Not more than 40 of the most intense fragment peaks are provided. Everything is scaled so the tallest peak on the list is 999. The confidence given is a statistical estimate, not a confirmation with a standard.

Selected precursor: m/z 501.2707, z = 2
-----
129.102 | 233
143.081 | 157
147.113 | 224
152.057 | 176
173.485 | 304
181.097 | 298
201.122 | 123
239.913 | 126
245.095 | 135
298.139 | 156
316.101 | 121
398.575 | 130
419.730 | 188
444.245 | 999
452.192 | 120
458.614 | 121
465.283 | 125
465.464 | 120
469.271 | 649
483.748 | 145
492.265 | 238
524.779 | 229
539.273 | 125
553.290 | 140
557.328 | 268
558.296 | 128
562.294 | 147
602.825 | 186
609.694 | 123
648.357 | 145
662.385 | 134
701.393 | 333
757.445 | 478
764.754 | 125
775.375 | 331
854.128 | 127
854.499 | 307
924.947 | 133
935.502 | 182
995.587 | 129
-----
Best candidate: M[Oxidation]PSLLPAEK
Certainty: 0.99
Mods: oxidation on M1; Elemental formula: C44H76N10O14S; Calculated mass: 1000.5263 Da; Error: +0.5 ppm; Matched intensity: 49%; Protein: Eukaryotic translation initiation factor 3 subunit B (CHLRE_03g190100v5, A8IRV6); Location: 617-625; Residues the ladder does not order: S3-L4, P6-E8
Assignments: 129.102: y1-H2O, 147.113: y1, 181.097: b2-CH4SO, 245.095: b2, 298.139: PAE internal, 444.245: y4, 469.271: precursor-CH4SO++, 492.265: precursor-H2O++, 557.328: y5, 558.296: b5, 662.385: b7-CH4SO, 757.445: y7, 854.499: y8

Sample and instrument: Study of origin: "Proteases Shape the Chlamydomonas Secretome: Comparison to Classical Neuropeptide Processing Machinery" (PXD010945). Species sampled: Chlamydomonas reinhardtii. Sample conditions: material: soluble secretome of mating gametes; extract: SDS-PAGE gel slice, tryptic digest. Proteins were cut into peptides with trypsin. Note that the instrument was Orbitrap Fusion.